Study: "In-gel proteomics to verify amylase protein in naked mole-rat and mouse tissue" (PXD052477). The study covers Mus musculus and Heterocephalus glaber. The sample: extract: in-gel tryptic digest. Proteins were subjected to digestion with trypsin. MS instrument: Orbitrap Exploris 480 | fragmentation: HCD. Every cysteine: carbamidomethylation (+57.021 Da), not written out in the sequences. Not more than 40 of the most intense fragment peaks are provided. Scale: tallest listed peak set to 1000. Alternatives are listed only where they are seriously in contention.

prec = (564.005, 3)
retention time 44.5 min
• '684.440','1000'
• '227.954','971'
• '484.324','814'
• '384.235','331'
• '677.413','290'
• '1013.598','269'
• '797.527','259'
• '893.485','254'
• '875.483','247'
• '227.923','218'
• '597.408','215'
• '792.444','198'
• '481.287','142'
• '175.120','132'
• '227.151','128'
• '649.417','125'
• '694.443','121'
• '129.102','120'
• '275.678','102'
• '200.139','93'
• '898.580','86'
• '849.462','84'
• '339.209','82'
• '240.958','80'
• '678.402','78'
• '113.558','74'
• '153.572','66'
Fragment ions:
y1	175.120
y4	484.324
y5	597.408
y6	684.440
y7	797.527
y8	898.580
y9	1013.598
b3	384.235
b4	481.287
b6	677.413
b6(2+)	339.209
b7	792.444
b8	893.485
b8-H2O	875.483
a6	649.417
Plausible peptides:
1) LRNPPVN[Deamidated]TISLPVIR	99%
Molecular formula: C76H132N22O21; Calculated mass: 1688.9937 Da; Matched intensity: 68%; Bonds covered: 9 of 14; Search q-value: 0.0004; Measured neutral mass: 1688.993 Da